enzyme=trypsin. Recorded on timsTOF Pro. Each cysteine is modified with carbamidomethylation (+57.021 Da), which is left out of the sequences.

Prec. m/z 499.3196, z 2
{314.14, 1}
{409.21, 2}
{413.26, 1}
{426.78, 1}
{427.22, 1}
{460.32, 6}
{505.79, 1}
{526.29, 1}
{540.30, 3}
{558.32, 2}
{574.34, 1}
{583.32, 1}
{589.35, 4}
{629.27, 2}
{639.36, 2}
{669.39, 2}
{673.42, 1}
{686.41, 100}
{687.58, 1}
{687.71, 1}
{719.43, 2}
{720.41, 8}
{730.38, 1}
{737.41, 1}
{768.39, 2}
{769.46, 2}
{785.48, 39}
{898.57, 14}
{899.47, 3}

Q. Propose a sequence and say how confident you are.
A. VLVPESILK [very high]

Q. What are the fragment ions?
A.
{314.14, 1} int. PES
{409.21, 2} none
{413.26, 1} none
{426.78, 1} none
{427.22, 1} int. PESI
{460.32, 6} y4
{505.79, 1} none
{526.29, 1} none
{540.30, 3} none
{558.32, 2} none
{574.34, 1} none
{583.32, 1} none
{589.35, 4} y5
{629.27, 2} none
{639.36, 2} none
{669.39, 2} y6-NH3
{673.42, 1} none
{686.41, 100} y6
{687.58, 1} none
{687.71, 1} none
{719.43, 2} none
{720.41, 8} none
{730.38, 1} none
{737.41, 1} none
{768.39, 2} none
{769.46, 2} none
{785.48, 39} y7
{898.57, 14} y8
{899.47, 3} none

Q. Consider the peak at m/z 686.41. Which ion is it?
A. mz=686.41; ion=y6; description=the last 6 residues (PESILK), charge 1+

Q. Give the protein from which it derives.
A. 60S ribosomal protein L7 (AM587_10014575, A0A0W8C759), residues 58 to 66 (shared; other genes: 2).

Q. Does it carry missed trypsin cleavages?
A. It has none.